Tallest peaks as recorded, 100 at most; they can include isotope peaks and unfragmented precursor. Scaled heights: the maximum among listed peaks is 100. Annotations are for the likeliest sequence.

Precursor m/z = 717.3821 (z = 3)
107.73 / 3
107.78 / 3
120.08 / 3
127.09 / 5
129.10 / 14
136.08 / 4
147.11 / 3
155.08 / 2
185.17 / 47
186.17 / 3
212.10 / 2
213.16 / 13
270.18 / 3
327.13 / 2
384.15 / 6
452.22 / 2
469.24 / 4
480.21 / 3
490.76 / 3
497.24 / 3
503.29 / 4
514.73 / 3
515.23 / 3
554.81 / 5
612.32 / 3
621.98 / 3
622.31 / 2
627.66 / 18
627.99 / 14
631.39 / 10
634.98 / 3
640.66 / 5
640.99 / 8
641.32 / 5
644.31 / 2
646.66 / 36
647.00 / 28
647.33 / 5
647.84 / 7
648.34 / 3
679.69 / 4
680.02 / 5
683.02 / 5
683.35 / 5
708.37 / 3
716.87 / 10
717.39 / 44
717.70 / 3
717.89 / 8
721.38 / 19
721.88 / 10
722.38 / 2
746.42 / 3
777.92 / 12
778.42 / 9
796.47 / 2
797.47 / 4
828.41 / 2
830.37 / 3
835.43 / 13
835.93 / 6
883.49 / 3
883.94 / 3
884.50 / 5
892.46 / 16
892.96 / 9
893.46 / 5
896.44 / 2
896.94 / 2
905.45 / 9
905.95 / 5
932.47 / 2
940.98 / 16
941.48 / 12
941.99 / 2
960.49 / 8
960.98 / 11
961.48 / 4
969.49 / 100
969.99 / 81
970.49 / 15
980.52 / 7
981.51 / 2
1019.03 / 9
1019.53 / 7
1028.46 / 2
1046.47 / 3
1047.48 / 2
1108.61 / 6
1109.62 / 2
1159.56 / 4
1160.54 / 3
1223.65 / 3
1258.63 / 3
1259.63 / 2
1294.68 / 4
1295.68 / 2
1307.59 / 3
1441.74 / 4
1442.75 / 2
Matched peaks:
* 147.11 = y1 +K
* 503.29 = y4 +ARE
* 631.39 = y5 +K
* 746.42 = y6 +D
* 980.52 = y8 +SF
* 490.76 = y8 2+
* 1108.61 = y9 +K
* 554.81 = y9 2+
* 1223.65 = y10 +D
* 612.32 = y10 2+
* 1294.68 = y11 +A
* 647.84 = y11 2+
* 1441.74 = y12 +F
* 721.38 = y12 2+
* 777.92 = y13 2+ +L
* 835.43 = y14 2+ +D
* 892.46 = y15 2+ +N
* 940.98 = y16 2+ +P
* 627.66 = y16 3+
* 969.49 = y17 2+ +G
* 646.66 = y17 3+
* 1019.03 = y18 2+ +V
* 213.16 = b2 +LV
* 270.18 = b3 +G
* 129.10 = y1-H2O
* 883.94 = y15-NH3 2+
* 932.47 = y16-NH3 2+
* 960.49 = y17-H2O 2+
* 185.17 = a2
* 127.09 = int(GP-CO)
* 155.08 = int(GP)
* 212.10 = int(PN)
* 327.13 = int(PND)
* 384.15 = int(GPND)
* 120.08 = Imm-F
* 186.17 = a2 isotope
* 627.99 = y16 3+ isotope
* 647.00 = y17 3+ isotope
* 647.33 = y17 3+ 2nd isotope
* 648.34 = y11 2+ isotope
* 721.88 = y12 2+ isotope
* 722.38 = y12 2+ 2nd isotope
* 778.42 = y13 2+ isotope
* 835.93 = y14 2+ isotope
* 892.96 = y15 2+ isotope
* 893.46 = y15 2+ 2nd isotope
* 941.48 = y16 2+ isotope
* 941.99 = y16 2+ 2nd isotope
* 960.98 = y17-H2O 2+ isotope
* 961.48 = y17-H2O 2+ 2nd isotope
* 969.99 = y17 2+ isotope
* 970.49 = y17 2+ 2nd isotope
* 1019.53 = y18 2+ isotope
* 1109.62 = y9 isotope
* 1295.68 = y11 isotope
* 1442.75 = y12 isotope
Rank 1: LVGPNDLFADKSFDKAREK
P(correct): 0.99
Mods: none | Formula: C96H152N26O30 | Precursor mass error: +3.6 ppm | Bond coverage: 15 of 18 | Organism: Methanococcus maripaludis | Precursor neutral mass: 2149.124 Da

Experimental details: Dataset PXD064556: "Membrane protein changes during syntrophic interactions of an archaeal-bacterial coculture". The study's record names Nitratidesulfovibrio vulgaris str. Hildenborough and Methanococcus maripaludis S2. Recorded for this sample: treatment: monoculture; material: whole cells; medium: CCMA medium, anaerobic, 37 °C; time: stationary phase. Protein digestion was performed with trypsin. Fragment spectra were generated by HCD and measured on Orbitrap Exploris 480.